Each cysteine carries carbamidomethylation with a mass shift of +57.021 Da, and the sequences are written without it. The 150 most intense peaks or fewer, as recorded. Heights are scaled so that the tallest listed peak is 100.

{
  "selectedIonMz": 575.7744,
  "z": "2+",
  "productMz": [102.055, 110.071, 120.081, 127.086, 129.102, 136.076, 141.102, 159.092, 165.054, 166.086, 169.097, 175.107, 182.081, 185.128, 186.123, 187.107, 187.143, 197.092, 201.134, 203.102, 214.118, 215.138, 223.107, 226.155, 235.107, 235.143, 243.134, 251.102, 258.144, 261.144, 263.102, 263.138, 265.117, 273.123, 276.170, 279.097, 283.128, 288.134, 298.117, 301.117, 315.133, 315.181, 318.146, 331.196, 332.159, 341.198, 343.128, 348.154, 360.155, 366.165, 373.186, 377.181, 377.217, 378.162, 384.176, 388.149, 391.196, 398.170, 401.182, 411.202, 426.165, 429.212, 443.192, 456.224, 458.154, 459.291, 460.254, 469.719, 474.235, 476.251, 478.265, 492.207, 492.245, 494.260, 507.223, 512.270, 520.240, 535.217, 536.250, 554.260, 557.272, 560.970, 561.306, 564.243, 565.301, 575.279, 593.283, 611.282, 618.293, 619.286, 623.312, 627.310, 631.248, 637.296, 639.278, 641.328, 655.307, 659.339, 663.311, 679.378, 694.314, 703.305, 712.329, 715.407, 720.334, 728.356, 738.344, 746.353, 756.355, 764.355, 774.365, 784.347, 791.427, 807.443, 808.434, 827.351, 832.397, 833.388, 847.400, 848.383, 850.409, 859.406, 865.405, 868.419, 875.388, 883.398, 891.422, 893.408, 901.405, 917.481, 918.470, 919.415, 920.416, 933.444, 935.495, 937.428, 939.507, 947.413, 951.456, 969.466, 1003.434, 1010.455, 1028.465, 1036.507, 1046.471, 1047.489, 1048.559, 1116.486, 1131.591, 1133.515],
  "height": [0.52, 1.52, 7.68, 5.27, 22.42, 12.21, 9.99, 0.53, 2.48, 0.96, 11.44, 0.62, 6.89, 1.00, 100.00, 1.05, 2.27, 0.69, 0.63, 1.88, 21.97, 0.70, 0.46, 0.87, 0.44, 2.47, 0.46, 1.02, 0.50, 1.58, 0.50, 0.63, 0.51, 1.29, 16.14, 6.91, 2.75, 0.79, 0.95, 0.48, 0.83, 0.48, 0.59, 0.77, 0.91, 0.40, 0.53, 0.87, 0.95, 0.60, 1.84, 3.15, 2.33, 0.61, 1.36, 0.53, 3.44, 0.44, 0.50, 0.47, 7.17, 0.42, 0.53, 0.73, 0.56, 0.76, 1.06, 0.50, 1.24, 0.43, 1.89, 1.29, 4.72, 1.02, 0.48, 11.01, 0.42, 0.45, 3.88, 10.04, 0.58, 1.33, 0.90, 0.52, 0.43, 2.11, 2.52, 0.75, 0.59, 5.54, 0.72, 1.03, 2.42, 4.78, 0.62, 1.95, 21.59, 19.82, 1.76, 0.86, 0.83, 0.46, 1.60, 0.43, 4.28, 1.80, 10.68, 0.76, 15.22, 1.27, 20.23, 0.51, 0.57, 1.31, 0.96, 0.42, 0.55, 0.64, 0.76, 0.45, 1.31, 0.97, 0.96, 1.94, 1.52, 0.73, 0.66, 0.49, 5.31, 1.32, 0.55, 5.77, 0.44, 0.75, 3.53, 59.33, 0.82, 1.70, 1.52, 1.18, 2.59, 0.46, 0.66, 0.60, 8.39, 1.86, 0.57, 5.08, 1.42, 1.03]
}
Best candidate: NVYDFKTTY 0.99
Modifications: none | Molecular formula: C54H75N11O17 | Calculated monoisotopic mass: 1149.5342 Da | Intensity explained: 64% | Bond coverage: 7 of 8 | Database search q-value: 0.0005 | Protein match: RNA polymerase II subunit A C-terminal domain phosphatase SSU72 (SSU72, Q9NP77) | Residues: 53-61
Fragment assignments:
m/z 120.08: F immonium
m/z 136.08: Y immonium
m/z 175.11: internal TT-CO
m/z 182.08: y1
m/z 186.12: a2
m/z 197.09: b2-NH3
m/z 203.10: internal TT
m/z 214.12: b2
m/z 235.11: internal DF-CO
m/z 235.14: internal VY-CO
m/z 251.10: internal YD-CO
m/z 263.10: internal DF
m/z 263.14: internal VY
m/z 265.12: y2-H2O
m/z 276.17: internal FK
m/z 279.10: internal YD
m/z 283.13: y2
m/z 331.20: internal KTT
m/z 360.16: b3-NH3
m/z 366.17: y3-H2O
m/z 377.18: b3
m/z 377.22: internal FKT
m/z 378.16: internal VYD
m/z 384.18: y3
m/z 391.20: internal DFK
m/z 426.17: internal YDF
m/z 478.27: internal FKTT
m/z 492.21: b4
m/z 492.25: internal DFKT
m/z 494.26: y4-H2O
m/z 512.27: y4
m/z 554.26: internal YDFK
m/z 611.28: a5
m/z 639.28: b5
m/z 641.33: y5-H2O
m/z 659.34: y5
m/z 756.36: y6-H2O
m/z 774.37: y6
m/z 850.41: b7-H2O
m/z 868.42: b7
m/z 919.42: y7-H2O
m/z 920.42: y7-H2O isotope
m/z 937.43: y7
m/z 951.46: b8-H2O
m/z 969.47: b8

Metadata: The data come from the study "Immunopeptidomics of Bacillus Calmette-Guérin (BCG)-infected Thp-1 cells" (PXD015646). Experimental condition: organism: Homo sapiens infected with Mycobacterium bovis BCG; strain: THP-1; material: macrophage-like cells (PMA-differentiated); treatment: infection with BCG-GFP; extract: HLA class I-bound peptides (W6/32 immunoprecipitation); fraction: pooled even HPLC fractions. Prep note: protease digestion skipped. Run on Orbitrap Fusion Lumos.